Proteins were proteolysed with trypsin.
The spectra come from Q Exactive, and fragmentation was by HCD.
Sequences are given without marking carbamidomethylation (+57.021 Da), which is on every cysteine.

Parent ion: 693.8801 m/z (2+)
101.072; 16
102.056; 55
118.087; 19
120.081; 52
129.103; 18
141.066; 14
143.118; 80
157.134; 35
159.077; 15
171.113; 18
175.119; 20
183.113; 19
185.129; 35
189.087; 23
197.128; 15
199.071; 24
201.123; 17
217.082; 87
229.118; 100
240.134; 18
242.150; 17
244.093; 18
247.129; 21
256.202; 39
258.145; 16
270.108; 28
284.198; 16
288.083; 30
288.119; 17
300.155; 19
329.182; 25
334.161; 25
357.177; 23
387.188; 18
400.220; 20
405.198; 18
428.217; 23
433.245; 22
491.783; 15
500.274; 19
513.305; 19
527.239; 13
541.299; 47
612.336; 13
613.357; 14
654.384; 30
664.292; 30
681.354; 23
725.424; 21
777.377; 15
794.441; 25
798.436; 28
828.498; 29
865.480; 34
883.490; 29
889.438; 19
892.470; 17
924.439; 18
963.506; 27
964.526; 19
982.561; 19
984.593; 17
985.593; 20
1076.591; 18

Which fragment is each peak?
118.087 is y1 +V, 247.129 is y2 +E, 334.161 is y3 +S, 405.198 is y4 +A, 185.129 is b2 +AL, 300.155 is b3 +D, 428.217 is b4 +Q, 541.299 is b5 +L, 654.384 is b6 +L, 725.424 is b7 +A, 883.490 is b9 +SA, 982.561 is b10 +V, 229.118 is y2-H2O, 387.188 is y4-H2O, 794.441 is b8-H2O, 865.480 is b9-H2O, 157.134 is a2, 400.220 is a4, 513.305 is a5, 240.134 is int. SAV-H2O, 242.150 is int. AVA, 258.145 is int. SAV, 270.108 is int. ASE-H2O, 288.119 is int. ASE, 329.182 is int. ASAV, 357.177 is int. LDQ, 101.072 is imm. Q, 102.056 is imm. E

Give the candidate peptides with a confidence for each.
ALDQLLASAVASEV
How sure: 99%

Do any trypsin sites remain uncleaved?
Zero missed sites.